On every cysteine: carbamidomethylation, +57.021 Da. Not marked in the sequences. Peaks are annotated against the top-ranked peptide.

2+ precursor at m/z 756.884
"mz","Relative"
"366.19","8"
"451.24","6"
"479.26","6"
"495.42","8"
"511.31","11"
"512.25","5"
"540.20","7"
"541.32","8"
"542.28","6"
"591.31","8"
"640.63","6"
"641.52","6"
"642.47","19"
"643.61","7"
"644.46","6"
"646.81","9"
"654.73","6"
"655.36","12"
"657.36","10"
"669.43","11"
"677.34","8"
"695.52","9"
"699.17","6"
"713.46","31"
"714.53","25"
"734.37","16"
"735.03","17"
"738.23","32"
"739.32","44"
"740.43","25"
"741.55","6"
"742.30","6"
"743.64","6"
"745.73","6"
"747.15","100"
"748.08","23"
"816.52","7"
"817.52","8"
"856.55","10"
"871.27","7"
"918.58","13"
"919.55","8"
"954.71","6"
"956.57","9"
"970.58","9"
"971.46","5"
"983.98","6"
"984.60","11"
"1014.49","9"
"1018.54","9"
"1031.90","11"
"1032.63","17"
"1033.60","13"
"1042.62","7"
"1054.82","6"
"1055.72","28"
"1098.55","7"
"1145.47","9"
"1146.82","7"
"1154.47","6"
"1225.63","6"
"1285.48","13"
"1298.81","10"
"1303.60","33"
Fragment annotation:
b13	1303.60
y14++	713.46
y10	1055.72
y6	642.47
b6-H2O	511.31
y9	984.60
y8	856.55
b7	657.36
b10	1018.54
y5	495.42
y6 13C	643.61
Interpretation: SAAEVAQDVFDAVGK(+6)
Posterior probability: 99%
Modified residues: a heavy SILAC label on K15; Elemental formula: C59[13C]6H103N17O24; Calculated mass: 1511.7563 Da; Explained intensity: 22%; Bond coverage: 7 of 14; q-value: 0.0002; Protein: Dehydrogenase/reductase SDR family member 7B (Dhrs7b, Q99J47)

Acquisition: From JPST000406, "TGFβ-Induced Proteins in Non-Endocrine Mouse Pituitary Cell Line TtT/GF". Sample source (organism): Mus musculus. Proteins were digested with trypsin. Which instrument? LTQ Orbitrap. MS2 resolution: low (0.5 m/z tolerance).